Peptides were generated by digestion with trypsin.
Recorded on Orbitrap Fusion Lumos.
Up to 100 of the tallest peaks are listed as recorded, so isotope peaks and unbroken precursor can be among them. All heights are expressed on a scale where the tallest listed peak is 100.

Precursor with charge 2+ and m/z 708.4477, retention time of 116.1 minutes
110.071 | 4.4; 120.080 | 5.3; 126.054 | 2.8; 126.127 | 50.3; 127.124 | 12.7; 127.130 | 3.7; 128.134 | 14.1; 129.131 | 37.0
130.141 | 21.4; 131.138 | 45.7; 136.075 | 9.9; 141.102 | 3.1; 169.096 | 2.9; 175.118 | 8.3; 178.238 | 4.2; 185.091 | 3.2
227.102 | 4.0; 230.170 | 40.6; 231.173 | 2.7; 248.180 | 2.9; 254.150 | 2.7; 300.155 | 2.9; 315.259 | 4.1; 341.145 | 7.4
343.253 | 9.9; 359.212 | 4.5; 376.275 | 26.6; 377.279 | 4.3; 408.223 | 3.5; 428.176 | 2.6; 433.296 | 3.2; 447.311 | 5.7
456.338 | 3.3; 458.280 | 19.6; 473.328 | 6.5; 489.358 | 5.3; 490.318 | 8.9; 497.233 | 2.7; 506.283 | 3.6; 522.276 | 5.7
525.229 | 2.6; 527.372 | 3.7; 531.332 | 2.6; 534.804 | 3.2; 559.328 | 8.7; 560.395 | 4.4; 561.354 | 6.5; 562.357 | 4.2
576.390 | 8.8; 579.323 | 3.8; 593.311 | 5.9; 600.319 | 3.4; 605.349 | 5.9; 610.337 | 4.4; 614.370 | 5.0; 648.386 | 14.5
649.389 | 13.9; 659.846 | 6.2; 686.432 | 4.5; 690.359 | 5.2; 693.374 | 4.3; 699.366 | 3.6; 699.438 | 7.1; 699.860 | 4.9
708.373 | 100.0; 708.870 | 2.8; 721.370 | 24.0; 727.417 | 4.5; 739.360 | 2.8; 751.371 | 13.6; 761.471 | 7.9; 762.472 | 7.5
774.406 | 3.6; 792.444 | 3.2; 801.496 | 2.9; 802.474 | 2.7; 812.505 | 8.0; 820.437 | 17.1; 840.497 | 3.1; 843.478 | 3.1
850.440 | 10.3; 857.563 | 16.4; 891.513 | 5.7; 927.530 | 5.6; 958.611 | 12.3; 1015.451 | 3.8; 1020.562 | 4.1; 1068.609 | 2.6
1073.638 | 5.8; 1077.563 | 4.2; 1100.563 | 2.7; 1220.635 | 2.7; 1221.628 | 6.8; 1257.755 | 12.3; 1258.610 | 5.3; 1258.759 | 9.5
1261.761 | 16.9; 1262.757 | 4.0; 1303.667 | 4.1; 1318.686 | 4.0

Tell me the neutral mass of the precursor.
M = (m/z − 1.00728) × 2 = 1414.881 Da.

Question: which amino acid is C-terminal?
Lysine, written K.

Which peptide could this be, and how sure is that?
(tmt)-LDTPALSLK(tmt)
Chance of being right: 99%

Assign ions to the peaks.
126.127: tag reporter, 127.124: tag reporter, 127.130: tag reporter, 128.134: tag reporter, 129.131: tag reporter, 130.141: tag reporter, 131.138: tag reporter, 230.170: intact tag, 231.173: intact tag isotope, 315.259: a1, 343.253: b1, 376.275: y1, 377.279: y1 isotope, 458.280: b2, 489.358: y2, 531.332: a3, 559.328: b3, 576.390: y3, 699.438: prec-H2O++, 727.417: b5, 812.505: a6, 840.497: b6, 857.563: y6, 927.530: b7, 958.611: y7, 1073.638: y8

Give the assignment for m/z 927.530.
mz=927.530; ion=b7; description=the first 7 residues (LDTPALS), charge 1+

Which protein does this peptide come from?
Collagen type VI alpha 3 chain (COL6A3, A0ABI7X184), residues 750 to 758.